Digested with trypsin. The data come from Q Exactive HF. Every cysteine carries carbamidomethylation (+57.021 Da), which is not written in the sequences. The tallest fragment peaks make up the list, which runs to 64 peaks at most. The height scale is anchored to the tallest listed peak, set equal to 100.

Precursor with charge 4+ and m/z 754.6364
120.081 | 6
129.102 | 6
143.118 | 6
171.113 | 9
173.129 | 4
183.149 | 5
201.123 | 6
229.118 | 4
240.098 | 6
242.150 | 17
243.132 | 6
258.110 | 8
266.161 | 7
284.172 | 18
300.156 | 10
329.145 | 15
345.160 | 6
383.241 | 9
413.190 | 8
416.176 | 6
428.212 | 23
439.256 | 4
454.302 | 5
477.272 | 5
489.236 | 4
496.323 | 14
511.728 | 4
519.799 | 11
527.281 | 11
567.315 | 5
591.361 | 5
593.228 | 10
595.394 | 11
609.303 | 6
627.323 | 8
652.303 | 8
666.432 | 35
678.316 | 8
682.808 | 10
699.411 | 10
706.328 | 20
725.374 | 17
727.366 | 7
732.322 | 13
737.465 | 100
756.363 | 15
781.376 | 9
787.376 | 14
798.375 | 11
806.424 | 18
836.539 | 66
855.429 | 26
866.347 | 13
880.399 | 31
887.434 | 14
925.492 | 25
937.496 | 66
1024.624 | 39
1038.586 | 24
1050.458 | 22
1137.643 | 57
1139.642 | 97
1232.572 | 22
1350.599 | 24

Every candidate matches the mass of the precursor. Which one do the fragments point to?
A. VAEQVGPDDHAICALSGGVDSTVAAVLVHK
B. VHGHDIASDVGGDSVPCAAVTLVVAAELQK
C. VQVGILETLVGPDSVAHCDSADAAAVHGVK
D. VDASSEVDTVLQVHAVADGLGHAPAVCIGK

A, which is VAEQVGPDDHAICALSGGVDSTVAAVLVHK. Matched ions (b and y): 15 for A, 0 for B, 0 for C and 0 for D.

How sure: 99%
Annotation: 129.102 -> y1-H2O, 143.118 -> a2, 171.113 -> b2, 173.129 -> int LS-CO, 201.123 -> int LS, 240.098 -> int EQ-H2O, 242.150 -> int VAA, 258.110 -> int EQ, 266.161 -> y2-H2O, 284.172 -> y2, 300.156 -> b3, 329.145 -> int AEQ, 345.160 -> int AIC, 383.241 -> y3, 428.212 -> b4, 496.323 -> y4, 527.281 -> b5, 595.394 -> y5, 666.432 -> y6, 732.322 -> b14²⁺, 737.465 -> y7, 836.539 -> y8, 880.399 -> b18-H2O²⁺, 1024.624 -> y10, 1139.642 -> y11, 1232.572 -> b12